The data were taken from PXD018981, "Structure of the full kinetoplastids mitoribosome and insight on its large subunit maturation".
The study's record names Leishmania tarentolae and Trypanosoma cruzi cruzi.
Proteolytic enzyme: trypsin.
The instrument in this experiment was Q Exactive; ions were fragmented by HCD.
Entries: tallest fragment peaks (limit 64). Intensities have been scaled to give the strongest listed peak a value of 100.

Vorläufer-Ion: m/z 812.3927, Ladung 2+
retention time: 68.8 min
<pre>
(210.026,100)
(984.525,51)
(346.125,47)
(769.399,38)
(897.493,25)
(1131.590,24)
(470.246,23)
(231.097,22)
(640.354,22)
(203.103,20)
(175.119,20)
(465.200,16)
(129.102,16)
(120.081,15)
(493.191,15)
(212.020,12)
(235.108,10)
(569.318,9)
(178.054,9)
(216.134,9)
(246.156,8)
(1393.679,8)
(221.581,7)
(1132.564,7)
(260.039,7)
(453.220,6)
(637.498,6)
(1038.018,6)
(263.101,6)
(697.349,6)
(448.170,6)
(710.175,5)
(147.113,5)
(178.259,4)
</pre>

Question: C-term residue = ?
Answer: Arginine (R).

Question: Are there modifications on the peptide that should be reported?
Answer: No, there is none to report.

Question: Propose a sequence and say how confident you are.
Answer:
  TEDFFSKEAVSHAR	99%

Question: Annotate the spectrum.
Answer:
m/z 175.119: y1
m/z 246.156: y2
m/z 470.246: y4
m/z 569.318: y5
m/z 640.354: y6
m/z 769.399: y7
m/z 897.493: y8
m/z 984.525: y9
m/z 1131.590: y10
m/z 1393.679: y12
m/z 697.349: y12++
m/z 231.097: b2
m/z 346.125: b3
m/z 493.191: b4
m/z 453.220: y4-NH3
m/z 203.103: a2
m/z 465.200: a4
m/z 216.134: int(SK)
m/z 235.108: int(FS)
m/z 263.101: int(DF)
m/z 120.081: F immonium

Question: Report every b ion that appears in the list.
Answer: b2, b3 and b4.